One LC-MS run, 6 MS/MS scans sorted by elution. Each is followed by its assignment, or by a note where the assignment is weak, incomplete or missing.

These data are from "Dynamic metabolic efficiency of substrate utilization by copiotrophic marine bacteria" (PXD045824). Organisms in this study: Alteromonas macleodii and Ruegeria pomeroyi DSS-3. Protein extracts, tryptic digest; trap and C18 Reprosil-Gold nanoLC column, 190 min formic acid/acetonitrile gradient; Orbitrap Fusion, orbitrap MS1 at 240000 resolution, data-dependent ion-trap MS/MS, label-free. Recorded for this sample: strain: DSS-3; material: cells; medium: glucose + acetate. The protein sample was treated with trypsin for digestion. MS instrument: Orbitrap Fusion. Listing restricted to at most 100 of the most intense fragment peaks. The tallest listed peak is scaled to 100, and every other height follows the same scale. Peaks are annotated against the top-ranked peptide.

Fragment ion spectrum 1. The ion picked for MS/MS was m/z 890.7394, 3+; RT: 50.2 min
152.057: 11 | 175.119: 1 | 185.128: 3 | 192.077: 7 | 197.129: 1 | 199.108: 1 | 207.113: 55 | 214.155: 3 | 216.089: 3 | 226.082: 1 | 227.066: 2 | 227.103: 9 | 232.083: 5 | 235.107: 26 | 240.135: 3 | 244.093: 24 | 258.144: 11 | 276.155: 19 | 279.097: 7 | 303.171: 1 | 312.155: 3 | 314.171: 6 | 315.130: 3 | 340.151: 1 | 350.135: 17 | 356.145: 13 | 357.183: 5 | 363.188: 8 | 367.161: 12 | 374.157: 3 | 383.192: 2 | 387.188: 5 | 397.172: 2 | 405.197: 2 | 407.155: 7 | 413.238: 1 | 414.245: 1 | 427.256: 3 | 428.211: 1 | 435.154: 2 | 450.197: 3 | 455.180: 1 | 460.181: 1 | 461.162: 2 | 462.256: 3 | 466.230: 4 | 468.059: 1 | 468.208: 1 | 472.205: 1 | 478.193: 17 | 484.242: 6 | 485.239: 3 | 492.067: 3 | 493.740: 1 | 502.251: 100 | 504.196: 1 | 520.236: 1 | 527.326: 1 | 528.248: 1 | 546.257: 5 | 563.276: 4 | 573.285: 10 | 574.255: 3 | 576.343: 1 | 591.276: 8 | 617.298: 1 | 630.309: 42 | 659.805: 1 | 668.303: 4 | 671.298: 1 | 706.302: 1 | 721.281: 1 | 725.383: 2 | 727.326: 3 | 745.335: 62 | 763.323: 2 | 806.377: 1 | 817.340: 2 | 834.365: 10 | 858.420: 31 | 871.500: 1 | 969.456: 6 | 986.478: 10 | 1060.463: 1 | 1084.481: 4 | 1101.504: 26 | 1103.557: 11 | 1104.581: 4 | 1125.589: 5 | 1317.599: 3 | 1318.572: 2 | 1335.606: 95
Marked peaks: none made
Best match: unidentified
Neutral mass: 2669.196 Da

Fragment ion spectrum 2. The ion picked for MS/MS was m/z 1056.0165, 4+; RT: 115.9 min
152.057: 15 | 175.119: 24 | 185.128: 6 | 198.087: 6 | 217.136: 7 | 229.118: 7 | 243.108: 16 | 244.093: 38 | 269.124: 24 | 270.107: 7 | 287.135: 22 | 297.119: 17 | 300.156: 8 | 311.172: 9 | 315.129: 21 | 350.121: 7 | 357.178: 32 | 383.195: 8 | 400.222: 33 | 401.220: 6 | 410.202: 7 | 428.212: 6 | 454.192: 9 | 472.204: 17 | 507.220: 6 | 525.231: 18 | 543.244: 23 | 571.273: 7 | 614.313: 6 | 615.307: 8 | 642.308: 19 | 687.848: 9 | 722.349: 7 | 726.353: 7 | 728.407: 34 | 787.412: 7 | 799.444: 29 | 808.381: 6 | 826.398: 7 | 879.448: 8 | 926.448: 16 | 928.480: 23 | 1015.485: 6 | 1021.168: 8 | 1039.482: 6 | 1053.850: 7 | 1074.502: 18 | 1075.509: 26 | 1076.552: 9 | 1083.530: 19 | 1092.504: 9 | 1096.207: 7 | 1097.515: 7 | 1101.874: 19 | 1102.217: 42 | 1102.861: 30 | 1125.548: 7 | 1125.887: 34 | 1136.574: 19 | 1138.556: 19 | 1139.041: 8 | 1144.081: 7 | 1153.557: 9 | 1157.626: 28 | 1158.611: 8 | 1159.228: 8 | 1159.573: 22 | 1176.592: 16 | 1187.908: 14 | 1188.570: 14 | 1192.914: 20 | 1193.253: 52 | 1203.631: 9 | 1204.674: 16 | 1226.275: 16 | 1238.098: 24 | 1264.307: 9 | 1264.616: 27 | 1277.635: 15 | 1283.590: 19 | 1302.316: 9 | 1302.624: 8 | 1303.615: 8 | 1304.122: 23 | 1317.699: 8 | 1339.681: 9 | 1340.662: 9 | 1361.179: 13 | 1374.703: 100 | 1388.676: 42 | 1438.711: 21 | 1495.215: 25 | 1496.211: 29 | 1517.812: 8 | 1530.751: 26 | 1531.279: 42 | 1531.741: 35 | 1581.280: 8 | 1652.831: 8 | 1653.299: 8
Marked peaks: none made
Best match: no confident match
Neutral mass: 4220.037 Da

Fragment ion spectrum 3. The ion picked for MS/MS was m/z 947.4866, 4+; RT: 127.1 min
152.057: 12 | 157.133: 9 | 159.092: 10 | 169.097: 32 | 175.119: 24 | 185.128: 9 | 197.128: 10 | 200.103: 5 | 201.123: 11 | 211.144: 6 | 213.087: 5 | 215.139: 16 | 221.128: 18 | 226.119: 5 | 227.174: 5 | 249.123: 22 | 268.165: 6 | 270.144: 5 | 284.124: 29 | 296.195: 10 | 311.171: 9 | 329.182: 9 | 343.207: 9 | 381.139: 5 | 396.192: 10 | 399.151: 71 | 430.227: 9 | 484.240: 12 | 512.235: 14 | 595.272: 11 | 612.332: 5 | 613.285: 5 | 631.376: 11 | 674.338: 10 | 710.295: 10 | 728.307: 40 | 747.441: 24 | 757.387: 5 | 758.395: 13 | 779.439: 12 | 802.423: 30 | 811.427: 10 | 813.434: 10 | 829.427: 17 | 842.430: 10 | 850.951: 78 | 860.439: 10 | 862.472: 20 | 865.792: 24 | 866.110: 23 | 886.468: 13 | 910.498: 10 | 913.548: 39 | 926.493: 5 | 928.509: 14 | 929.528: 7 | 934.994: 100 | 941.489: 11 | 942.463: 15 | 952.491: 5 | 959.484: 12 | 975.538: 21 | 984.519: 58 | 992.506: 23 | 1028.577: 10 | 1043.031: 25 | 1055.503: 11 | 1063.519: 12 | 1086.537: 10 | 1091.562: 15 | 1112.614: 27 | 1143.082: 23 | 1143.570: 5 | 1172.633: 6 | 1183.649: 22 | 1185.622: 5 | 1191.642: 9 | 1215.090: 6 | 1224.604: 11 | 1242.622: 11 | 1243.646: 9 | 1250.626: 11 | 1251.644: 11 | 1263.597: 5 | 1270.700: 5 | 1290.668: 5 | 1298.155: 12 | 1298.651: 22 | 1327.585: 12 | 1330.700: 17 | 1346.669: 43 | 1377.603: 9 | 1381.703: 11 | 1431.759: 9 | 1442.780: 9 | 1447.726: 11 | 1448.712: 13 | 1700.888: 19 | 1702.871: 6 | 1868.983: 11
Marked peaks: none made
Best match: no confident match
Neutral mass: 3785.917 Da
Part of the spectrum fits: AGSITSIQAVYVPADDLTDPAPATTFAHLDATTVLSR, 4+, precursor 947.24. Ions: 175.119 y1, 329.182 b4, 430.227 b5, 747.441 y7, 928.509 b10, 1183.649 y11, 1431.759 y13, 1700.888 y16, 1868.983 y18

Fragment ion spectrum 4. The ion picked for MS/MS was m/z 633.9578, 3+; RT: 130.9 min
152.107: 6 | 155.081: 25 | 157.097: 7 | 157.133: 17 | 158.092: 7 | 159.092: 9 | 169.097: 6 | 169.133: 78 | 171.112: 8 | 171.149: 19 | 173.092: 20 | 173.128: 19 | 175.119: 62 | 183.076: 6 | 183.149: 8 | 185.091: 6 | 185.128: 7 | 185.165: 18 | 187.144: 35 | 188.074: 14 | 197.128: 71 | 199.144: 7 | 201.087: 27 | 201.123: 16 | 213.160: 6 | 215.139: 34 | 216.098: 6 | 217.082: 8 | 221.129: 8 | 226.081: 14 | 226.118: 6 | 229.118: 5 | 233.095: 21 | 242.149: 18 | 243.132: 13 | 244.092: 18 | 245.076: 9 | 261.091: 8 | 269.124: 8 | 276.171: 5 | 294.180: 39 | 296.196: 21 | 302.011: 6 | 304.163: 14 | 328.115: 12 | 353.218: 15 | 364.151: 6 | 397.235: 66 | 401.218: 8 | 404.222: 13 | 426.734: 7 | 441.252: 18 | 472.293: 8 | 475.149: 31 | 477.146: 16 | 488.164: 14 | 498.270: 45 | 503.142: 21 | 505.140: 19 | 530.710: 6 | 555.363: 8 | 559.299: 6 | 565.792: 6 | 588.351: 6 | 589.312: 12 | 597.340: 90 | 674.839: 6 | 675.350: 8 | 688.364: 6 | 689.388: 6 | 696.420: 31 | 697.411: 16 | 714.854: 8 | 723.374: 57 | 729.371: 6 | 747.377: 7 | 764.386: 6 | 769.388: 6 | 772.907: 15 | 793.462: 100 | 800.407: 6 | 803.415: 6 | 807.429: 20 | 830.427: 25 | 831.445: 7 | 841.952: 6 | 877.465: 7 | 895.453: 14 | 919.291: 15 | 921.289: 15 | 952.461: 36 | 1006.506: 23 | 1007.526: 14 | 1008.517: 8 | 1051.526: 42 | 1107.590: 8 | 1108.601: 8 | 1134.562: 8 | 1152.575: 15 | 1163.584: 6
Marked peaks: none made
Best match: no reliable match
Neutral mass: 1898.852 Da

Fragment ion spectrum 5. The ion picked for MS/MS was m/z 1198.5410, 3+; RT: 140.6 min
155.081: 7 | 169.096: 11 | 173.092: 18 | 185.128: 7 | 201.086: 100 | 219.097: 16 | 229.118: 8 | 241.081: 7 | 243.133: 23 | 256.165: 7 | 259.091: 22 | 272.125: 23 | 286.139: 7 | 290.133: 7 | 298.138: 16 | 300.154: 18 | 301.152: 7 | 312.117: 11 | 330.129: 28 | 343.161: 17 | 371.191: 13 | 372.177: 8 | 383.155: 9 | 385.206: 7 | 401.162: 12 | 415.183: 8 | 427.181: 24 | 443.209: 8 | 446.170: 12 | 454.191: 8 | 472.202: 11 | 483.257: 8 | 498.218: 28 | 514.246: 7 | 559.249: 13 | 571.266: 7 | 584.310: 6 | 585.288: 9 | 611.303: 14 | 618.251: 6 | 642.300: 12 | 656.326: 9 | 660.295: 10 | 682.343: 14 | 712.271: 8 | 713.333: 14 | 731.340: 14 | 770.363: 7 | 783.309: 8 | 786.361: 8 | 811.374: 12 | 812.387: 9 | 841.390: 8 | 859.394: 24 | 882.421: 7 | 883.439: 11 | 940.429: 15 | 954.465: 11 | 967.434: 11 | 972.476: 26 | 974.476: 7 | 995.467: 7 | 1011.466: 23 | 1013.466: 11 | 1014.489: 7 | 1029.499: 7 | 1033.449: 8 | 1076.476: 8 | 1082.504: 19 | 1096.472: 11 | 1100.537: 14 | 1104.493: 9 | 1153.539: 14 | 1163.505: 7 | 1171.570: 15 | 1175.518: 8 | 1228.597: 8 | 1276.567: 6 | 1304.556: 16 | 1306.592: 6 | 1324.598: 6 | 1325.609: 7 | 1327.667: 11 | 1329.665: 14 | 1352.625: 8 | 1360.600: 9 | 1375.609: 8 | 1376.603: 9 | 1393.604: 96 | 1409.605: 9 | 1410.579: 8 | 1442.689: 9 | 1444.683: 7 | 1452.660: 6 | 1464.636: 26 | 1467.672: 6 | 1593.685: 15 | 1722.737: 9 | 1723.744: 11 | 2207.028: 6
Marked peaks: none made
Best match: no peptide assigned
Neutral mass: 3592.601 Da

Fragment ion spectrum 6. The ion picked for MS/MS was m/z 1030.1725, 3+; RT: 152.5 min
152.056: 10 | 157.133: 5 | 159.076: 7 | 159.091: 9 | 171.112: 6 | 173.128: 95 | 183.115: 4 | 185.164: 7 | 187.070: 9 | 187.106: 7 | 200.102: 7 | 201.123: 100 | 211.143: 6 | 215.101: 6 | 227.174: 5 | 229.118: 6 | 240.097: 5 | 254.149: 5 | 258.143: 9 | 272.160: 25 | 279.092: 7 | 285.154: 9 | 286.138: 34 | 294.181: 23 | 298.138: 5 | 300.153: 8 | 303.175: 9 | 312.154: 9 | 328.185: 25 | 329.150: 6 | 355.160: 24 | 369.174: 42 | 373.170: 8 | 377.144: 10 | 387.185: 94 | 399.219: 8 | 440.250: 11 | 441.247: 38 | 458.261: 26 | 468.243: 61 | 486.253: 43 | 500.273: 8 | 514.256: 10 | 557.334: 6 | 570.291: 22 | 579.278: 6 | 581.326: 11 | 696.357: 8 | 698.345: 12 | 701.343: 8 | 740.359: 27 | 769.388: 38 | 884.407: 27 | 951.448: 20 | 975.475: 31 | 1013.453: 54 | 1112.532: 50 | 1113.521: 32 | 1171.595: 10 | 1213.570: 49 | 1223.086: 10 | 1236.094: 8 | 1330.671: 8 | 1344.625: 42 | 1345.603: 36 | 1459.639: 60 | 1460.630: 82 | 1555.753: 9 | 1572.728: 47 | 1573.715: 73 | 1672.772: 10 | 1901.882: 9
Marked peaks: none made
Best match: no reliable match
Neutral mass: 3087.496 Da
Part of the spectrum fits: SIADVLDMTVEDAQEFFK, 2+, precursor 1029.49. Ions: 201.123 b2, 272.160 b3, 294.181 y2, 387.185 b4, 441.247 y3, 486.253 b5, 570.291 y4, 769.388 y6, 1013.453 y8, 1112.532 y9, 1213.570 y10, 1459.639 y12, 1572.728 y13